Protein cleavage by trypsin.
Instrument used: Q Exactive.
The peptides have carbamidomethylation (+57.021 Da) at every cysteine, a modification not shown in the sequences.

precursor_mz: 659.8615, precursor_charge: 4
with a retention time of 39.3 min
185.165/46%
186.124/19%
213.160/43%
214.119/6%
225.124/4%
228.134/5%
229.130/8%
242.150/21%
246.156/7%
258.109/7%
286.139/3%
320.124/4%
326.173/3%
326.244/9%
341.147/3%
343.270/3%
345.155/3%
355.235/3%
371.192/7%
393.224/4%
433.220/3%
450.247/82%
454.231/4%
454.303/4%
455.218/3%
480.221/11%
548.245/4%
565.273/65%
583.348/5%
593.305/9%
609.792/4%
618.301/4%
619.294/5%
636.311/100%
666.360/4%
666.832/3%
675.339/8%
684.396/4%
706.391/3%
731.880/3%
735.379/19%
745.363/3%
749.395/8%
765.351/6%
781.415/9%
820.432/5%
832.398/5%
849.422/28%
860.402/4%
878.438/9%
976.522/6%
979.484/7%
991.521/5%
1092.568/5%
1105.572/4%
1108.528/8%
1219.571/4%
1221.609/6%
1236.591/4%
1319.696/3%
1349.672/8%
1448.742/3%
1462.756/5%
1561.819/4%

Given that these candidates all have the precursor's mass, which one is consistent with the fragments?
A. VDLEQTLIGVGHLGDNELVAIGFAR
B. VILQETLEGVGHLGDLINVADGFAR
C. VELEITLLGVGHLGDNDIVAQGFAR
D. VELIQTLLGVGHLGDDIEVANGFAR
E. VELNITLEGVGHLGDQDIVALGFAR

B, VILQETLEGVGHLGDLINVADGFAR.

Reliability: confident
Peak annotations:
246.156  y2
393.224  y3
450.247  y4
565.273  y5
636.311  y6
735.379  y7
849.422  y8
749.395  y14++
213.160  b2
326.244  b3
454.303  b4
583.348  b5
684.396  b6
1561.819  b15
781.415  b15++
229.130  y2-NH3
433.220  y4-NH3
548.245  y5-NH3
618.301  y6-H2O
832.398  y8-NH3
185.165  a2
186.124  internal NV-CO
214.119  internal NV
228.134  internal IN
242.150  internal LQ
258.109  internal QE
286.139  internal EGV
320.124  internal DGF
355.235  internal ILQ
371.192  internal LQE